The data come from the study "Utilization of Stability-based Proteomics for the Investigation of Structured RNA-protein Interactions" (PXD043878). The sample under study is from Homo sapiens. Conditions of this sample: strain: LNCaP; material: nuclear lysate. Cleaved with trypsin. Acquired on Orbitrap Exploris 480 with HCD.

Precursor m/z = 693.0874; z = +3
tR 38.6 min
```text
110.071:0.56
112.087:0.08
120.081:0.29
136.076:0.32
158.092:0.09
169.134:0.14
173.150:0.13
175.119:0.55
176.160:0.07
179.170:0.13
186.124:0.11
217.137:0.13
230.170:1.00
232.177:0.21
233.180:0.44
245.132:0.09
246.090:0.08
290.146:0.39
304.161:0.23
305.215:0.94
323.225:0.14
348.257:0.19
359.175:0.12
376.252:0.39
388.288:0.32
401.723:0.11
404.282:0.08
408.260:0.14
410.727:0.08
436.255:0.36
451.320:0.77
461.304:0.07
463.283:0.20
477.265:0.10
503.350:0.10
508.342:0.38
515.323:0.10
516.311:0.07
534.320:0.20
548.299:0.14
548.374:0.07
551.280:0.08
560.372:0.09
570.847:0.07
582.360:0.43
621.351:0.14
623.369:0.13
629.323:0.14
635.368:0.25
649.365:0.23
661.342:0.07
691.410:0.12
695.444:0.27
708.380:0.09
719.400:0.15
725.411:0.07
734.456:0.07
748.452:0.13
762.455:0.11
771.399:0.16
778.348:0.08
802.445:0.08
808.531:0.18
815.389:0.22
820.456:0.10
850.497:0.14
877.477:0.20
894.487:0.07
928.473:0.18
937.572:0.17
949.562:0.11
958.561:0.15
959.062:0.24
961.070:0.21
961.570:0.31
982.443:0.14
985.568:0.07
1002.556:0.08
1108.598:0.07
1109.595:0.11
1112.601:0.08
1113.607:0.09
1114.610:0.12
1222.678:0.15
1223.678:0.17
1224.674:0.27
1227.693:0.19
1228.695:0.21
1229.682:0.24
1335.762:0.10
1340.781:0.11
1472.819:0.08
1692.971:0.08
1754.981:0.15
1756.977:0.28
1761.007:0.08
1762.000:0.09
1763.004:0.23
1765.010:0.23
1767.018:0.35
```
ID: [TMTpro]-ASASSK[TMTpro]ELLMK[TMTpro]
Estimated confidence: secure
Modifications: a TMTpro tag on the N-terminus, a TMTpro tag on K6 and a TMTpro tag on K11
Calculated mass: 2076.2434 Da
Precursor error: -1.5 ppm
Bond coverage: 10 of 10
Source protein: Elongation factor Ts, mitochondrial (TSFM, P43897)
Fragment assignments: {"whole tag": 305.22, "y1": 451.32, "y2": 582.36, "b1": 376.25, "y3": 695.44, "b7++": 635.37, "b3": 534.32, "b2": 463.28, "a1": 348.26, "y4": 808.53, "y5": 937.57, "b4": 621.35, "b9++": 748.45, "b5": 708.38, "b6++": 570.85, "b3-H2O": 516.31}